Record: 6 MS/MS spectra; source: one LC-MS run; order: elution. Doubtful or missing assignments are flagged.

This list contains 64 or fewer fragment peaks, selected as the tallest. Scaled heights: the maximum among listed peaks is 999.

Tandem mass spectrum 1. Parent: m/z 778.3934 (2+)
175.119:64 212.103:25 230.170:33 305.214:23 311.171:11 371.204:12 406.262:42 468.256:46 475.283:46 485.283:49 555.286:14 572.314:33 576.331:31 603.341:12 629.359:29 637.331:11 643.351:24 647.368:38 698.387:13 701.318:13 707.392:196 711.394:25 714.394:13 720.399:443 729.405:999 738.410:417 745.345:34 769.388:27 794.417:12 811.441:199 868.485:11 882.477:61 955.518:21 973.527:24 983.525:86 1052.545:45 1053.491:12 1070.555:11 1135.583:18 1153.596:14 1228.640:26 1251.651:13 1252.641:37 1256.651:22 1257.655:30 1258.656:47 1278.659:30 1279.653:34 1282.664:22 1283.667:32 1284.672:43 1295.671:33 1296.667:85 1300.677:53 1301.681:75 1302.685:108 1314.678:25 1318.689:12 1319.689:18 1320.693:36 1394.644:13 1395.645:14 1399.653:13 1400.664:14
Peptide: (+304.21)-TS(+79.97)TAPAASPNVR
Confidence in the match: probable, 95%
Alternative assignments: none
Theoretical neutral mass: 1554.7728 Da
Intensity explained: 48%
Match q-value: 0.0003
Precursor neutral mass: 1554.772 Da
Matched peaks:
175.119 64 y1
212.103 25 internal-PN
230.170 33 ?
305.214 23 intact tag
311.171 11 internal-PNV
371.204 12 y3-NH3
406.262 42 b1
468.256 46 y4-NH3
475.283 46 b2-H3PO4
485.283 49 y4
555.286 14 y5-NH3
572.314 33 y5
576.331 31 b3-H3PO4
603.341 12 ?
629.359 29 ?
637.331 11 ?
643.351 24 y6
647.368 38 b4-H3PO4
698.387 13 ?
701.318 13 ?
707.392 196 ?
711.394 25 ?
714.394 13 y7
720.399 443 ?
729.405 999 prec-H3PO4++
738.410 417 ?
745.345 34 b4
769.388 27 prec-H2O++
794.417 12 y8-NH3
811.441 199 y8
868.485 11 ?
882.477 61 y9
955.518 21 ?
973.527 24 b8-H3PO4
983.525 86 y10
1052.545 45 y11-H3PO4
1053.491 12 b8-H2O
1070.555 11 ?
1135.583 18 ?
1153.596 14 ?
1228.640 26 ?
1251.651 13 ?
1252.641 37 ?
1256.651 22 ?
1257.655 30 ?
1258.656 47 ?
1278.659 30 ?
1279.653 34 ?
1282.664 22 ?
1283.667 32 ?
1284.672 43 ?
1295.671 33 ?
1296.667 85 ?
1300.677 53 ?
1301.681 75 ?
1302.685 108 ?
1314.678 25 ?
1318.689 12 ?
1319.689 18 ?
1320.693 36 ?
1394.644 13 ?
1395.645 14 ?
1399.653 13 ?
1400.664 14 ?

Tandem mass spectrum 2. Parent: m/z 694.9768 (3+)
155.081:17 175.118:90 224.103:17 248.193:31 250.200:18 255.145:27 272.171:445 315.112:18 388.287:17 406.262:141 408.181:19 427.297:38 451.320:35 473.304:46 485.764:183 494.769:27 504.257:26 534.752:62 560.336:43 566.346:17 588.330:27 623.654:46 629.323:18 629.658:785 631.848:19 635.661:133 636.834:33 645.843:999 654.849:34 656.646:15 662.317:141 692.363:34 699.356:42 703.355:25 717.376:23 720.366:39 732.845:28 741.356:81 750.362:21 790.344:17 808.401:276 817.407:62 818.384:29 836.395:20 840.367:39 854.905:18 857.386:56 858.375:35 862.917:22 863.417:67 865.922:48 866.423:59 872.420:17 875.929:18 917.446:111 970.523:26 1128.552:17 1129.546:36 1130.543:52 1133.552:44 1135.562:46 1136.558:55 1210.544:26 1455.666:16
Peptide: (+304.21)-TPGC(+57.02)QS(+79.97)PGVGRYS(+79.97)PR
Confidence in the match: confident, 99%
Alternative assignments: none
Theoretical neutral mass: 2081.9080 Da
Intensity explained: 30%
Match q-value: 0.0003
Precursor neutral mass: 2081.909 Da
Matched peaks:
155.081 17 ?
175.118 90 y1
224.103 17 ?
248.193 31 ?
250.200 18 ?
255.145 27 y2-NH3
272.171 445 y2
315.112 18 internal-PGC(+57.02)
388.287 17 ?
406.262 141 b1
408.181 19 y6++
427.297 38 ?
451.320 35 ?
473.304 46 ?
485.764 183 y9-H3PO4++
494.769 27 ?
504.257 26 y4-H3PO4
534.752 62 y9++
560.336 43 b3
566.346 17 ?
588.330 27 ?
623.654 46 ?
629.323 18 ?
629.658 785 ?
631.848 19 ?
635.661 133 ?
636.834 33 ?
645.843 999 ?
654.849 34 ?
656.646 15 ?
662.317 141 prec-H3PO4+++
692.363 34 b11-H3PO4++
699.356 42 ?
703.355 25 ?
717.376 23 y6-H3PO4
720.366 39 b4
732.845 28 ?
741.356 81 ?
750.362 21 ?
790.344 17 y14-H3PO4++
808.401 276 ?
817.407 62 ?
818.384 29 ?
836.395 20 ?
840.367 39 ?
854.905 18 ?
857.386 56 b13-H3PO4++
858.375 35 ?
862.917 22 ?
863.417 67 ?
865.922 48 ?
866.423 59 ?
872.420 17 ?
875.929 18 ?
917.446 111 b6-H3PO4
970.523 26 y9-H3PO4
1128.552 17 ?
1129.546 36 ?
1130.543 52 ?
1133.552 44 ?
1135.562 46 ?
1136.558 55 ?
1210.544 26 ?
1455.666 16 ?

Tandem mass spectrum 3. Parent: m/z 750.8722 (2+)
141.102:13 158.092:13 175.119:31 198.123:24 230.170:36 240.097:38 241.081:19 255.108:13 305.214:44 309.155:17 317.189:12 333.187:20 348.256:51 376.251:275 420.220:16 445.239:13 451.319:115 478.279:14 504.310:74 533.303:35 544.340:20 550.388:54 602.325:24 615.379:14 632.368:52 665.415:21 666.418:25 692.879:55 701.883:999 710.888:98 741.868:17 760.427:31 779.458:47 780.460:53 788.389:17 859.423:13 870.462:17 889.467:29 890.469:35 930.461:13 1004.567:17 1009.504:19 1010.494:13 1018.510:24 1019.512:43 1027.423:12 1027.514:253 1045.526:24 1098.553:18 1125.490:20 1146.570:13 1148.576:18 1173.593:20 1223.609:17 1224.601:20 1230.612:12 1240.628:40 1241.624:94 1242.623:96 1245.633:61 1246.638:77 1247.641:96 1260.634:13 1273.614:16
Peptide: (+304.21)-APAAGES(+79.97)LSGTR
Confidence in the match: confident, 99%
Alternative assignments: none
Theoretical neutral mass: 1499.7306 Da
Intensity explained: 53%
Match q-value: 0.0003
Precursor neutral mass: 1499.730 Da
Matched peaks:
141.102 13 ?
158.092 13 y1-NH3
175.119 31 y1
198.123 24 ?
230.170 36 ?
240.097 38 ?
241.081 19 ?
255.108 13 ?
305.214 44 intact tag
309.155 17 ?
317.189 12 ?
333.187 20 y3
348.256 51 a1
376.251 275 b1
420.220 16 y4
445.239 13 ?
451.319 115 ?
478.279 14 ?
504.310 74 ?
533.303 35 y5
544.340 20 b3
550.388 54 ?
602.325 24 y6-H3PO4
615.379 14 b4
632.368 52 ?
665.415 21 ?
666.418 25 ?
692.879 55 ?
701.883 999 prec-H3PO4++
710.888 98 ?
741.868 17 prec-H2O++
760.427 31 ?
779.458 47 ?
780.460 53 ?
788.389 17 y8-H3PO4
859.423 13 y9-H3PO4
870.462 17 b7-H3PO4
889.467 29 ?
890.469 35 ?
930.461 13 y10-H3PO4
1004.567 17 ?
1009.504 19 ?
1010.494 13 ?
1018.510 24 ?
1019.512 43 ?
1027.423 12 ?
1027.514 253 y11-H3PO4
1045.526 24 ?
1098.553 18 ?
1125.490 20 y11
1146.570 13 ?
1148.576 18 ?
1173.593 20 ?
1223.609 17 ?
1224.601 20 ?
1230.612 12 ?
1240.628 40 ?
1241.624 94 ?
1242.623 96 ?
1245.633 61 ?
1246.638 77 ?
1247.641 96 ?
1260.634 13 ?
1273.614 16 ?

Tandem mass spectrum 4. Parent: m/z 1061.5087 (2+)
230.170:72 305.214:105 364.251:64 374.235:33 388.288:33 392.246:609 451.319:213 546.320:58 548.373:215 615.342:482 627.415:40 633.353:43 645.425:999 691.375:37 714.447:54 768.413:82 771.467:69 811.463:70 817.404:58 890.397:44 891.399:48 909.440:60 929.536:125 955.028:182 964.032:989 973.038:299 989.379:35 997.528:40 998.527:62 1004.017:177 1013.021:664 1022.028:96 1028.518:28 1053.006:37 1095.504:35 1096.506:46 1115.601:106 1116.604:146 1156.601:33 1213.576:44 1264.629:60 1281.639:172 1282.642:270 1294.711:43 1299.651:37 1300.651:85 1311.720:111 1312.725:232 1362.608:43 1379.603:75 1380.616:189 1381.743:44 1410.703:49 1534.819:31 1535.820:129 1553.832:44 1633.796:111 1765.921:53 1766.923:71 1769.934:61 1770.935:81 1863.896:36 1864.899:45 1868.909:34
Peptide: (+304.21)-SPGS(+79.97)PVGEGTGS(+79.97)PPK(+304.21)
Confidence in the match: confident, 99%
Alternative assignments: none
Theoretical neutral mass: 2121.0042 Da
Intensity explained: 43%
Precursor neutral mass: 2121.003 Da
Matched peaks:
230.170 72 ?
305.214 105 intact tag
364.251 64 a1
374.235 33 ?
388.288 33 ?
392.246 609 b1
451.319 213 y1
546.320 58 b3
548.373 215 y2
615.342 482 b4-H3PO4
627.415 40 y3-H2O
633.353 43 ?
645.425 999 y3
691.375 37 ?
714.447 54 y4-H3PO4
768.413 82 ?
771.467 69 y5-H3PO4
811.463 70 b6-H3PO4
817.404 58 ?
890.397 44 ?
891.399 48 ?
909.440 60 b6
929.536 125 y7-H3PO4
955.028 182 ?
964.032 989 ?
973.038 299 ?
989.379 35 ?
997.528 40 b8-H3PO4
998.527 62 ?
1004.017 177 ?
1013.021 664 ?
1022.028 96 ?
1028.518 28 ?
1053.006 37 ?
1095.504 35 b8
1096.506 46 b8 iso1
1115.601 106 y9-H3PO4
1116.604 146 y9-H3PO4 iso1
1156.601 33 ?
1213.576 44 y9
1264.629 60 ?
1281.639 172 ?
1282.642 270 ?
1294.711 43 ?
1299.651 37 ?
1300.651 85 ?
1311.720 111 y11-H3PO4
1312.725 232 ?
1362.608 43 ?
1379.603 75 b12-H3PO4
1380.616 189 ?
1381.743 44 ?
1410.703 49 ?
1534.819 31 ?
1535.820 129 ?
1553.832 44 ?
1633.796 111 ?
1765.921 53 ?
1766.923 71 ?
1769.934 61 ?
1770.935 81 ?
1863.896 36 ?
1864.899 45 ?
1868.909 34 ?

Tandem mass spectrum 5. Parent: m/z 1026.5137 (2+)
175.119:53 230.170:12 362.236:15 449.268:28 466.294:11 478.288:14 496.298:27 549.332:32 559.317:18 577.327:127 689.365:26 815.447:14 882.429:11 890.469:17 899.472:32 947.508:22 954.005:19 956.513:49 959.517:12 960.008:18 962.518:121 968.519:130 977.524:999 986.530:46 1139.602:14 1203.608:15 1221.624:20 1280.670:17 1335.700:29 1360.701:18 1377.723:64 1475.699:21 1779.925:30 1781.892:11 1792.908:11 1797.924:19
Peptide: (+304.21)-GSQPPPAAESQSS(+79.97)LRR
Confidence in the match: unlikely, 35%
Alternative assignments: (+304.21)-GSQPPPAAESQS(+79.97)SLRR - unlikely, 30%; (+304.21)-GSQPPPAAES(+79.97)QSSLRR - unlikely, 25%
These differ only in where the modification sits.
Precursor neutral mass: 2051.013 Da
Matched peaks, taking the likeliest candidate:
175.119 53 y1
230.170 12 ?
362.236 15 b1
449.268 28 b2
466.294 11 ?
478.288 14 ?
496.298 27 ?
549.332 32 a3
559.317 18 b3-H2O
577.327 127 b3
689.365 26 y13-H3PO4++
815.447 14 y7-H3PO4
882.429 11 ?
890.469 17 b15-H3PO4++
899.472 32 ?
947.508 22 ?
954.005 19 ?
956.513 49 ?
959.517 12 ?
960.008 18 ?
962.518 121 ?
968.519 130 ?
977.524 999 prec-H3PO4++
986.530 46 ?
1139.602 14 b9
1203.608 15 ?
1221.624 20 ?
1280.670 17 y12-H3PO4
1335.700 29 ?
1360.701 18 ?
1377.723 64 y13-H3PO4
1475.699 21 y13
1779.925 30 b15-H3PO4
1781.892 11 ?
1792.908 11 ?
1797.924 19 ?

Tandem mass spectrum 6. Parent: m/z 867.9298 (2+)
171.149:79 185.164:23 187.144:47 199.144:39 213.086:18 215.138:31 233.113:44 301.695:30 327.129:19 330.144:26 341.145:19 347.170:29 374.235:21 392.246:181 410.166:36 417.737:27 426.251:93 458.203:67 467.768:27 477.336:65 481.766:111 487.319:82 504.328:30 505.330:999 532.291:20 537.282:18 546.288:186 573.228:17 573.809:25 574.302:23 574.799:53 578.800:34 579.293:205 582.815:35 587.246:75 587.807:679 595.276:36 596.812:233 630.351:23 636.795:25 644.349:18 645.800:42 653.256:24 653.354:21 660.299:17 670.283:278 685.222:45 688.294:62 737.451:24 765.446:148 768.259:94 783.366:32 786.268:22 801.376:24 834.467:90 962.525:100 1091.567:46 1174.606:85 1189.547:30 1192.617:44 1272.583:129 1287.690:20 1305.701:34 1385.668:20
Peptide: (+304.21)-SIPYS(+79.97)QETLVVD
Confidence in the match: confident, 99%
Alternative assignments: none
Theoretical neutral mass: 1733.8449 Da
Intensity explained: 40%
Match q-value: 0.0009
Precursor neutral mass: 1733.845 Da
Matched peaks:
171.149 79 ?
185.164 23 ?
187.144 47 ?
199.144 39 ?
213.086 18 ?
215.138 31 ?
233.113 44 y2
301.695 30 ?
327.129 19 ?
330.144 26 ?
341.145 19 ?
347.170 29 ?
374.235 21 ?
392.246 181 b1
410.166 36 ?
417.737 27 ?
426.251 93 ?
458.203 67 ?
467.768 27 ?
477.336 65 a2
481.766 111 ?
487.319 82 b2-H2O
504.328 30 ?
505.330 999 b2
532.291 20 ?
537.282 18 ?
546.288 186 ?
573.228 17 ?
573.809 25 ?
574.302 23 ?
574.799 53 ?
578.800 34 ?
579.293 205 ?
582.815 35 ?
587.246 75 ?
587.807 679 ?
595.276 36 ?
596.812 233 ?
630.351 23 ?
636.795 25 ?
644.349 18 ?
645.800 42 ?
653.256 24 ?
653.354 21 ?
660.299 17 ?
670.283 278 ?
685.222 45 internal-PYS(+79.97)QE
688.294 62 ?
737.451 24 a4
765.446 148 b4
768.259 94 ?
783.366 32 ?
786.268 22 internal-PYS(+79.97)QET
801.376 24 ?
834.467 90 b5-H3PO4
962.525 100 b6-H3PO4
1091.567 46 b7-H3PO4
1174.606 85 ?
1189.547 30 b7
1192.617 44 b8-H3PO4
1272.583 129 b8-H2O
1287.690 20 ?
1305.701 34 b9-H3PO4
1385.668 20 b9-H2O

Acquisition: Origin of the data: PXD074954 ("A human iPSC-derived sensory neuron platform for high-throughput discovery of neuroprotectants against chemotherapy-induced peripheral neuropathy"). Species of origin: Homo sapiens. The sample: run type: fraction series; extract: Fe-NTA phosphopeptide enrichment; fraction: 9. The protein sample was treated with trypsin for digestion. The fragmentation method was HCD, and the measurements were made on Orbitrap Ascend.